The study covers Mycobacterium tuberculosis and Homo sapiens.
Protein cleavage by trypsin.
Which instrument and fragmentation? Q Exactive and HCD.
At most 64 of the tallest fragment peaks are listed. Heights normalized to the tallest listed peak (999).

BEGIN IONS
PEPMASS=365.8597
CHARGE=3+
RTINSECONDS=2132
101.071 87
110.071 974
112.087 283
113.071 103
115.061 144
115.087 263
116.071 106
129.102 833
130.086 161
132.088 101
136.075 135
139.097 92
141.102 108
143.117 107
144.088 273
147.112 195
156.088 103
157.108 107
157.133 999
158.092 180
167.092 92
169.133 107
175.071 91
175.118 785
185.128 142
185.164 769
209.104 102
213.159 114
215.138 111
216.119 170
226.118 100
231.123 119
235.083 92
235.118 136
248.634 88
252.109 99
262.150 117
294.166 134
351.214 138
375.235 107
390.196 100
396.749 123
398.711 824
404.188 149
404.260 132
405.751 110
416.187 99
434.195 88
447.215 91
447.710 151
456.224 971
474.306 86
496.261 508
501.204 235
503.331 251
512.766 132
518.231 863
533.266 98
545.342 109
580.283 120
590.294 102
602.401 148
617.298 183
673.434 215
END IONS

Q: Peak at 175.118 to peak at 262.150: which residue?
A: The difference is 87.032, which corresponds to serine (S), residue mass 87.032.

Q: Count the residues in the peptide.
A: Peptide length = 10 residues.

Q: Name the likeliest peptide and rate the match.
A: ALDSGRPHSR
P(correct): 99%

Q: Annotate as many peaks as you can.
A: 110.071 imm. H, 112.087 imm. R-NH3, 157.108 y1-H2O, 157.133 a2, 158.092 y1-NH3, 175.118 y1, 185.128 b2, 235.118 internal PH, 248.634 y4++, 262.150 y2, 390.196 y7-NH3++, 398.711 y7++, 416.187 internal DSGR, 447.215 y8-H2O++, 447.710 y8-NH3++, 456.224 y8++, 496.261 y4, 512.766 y9++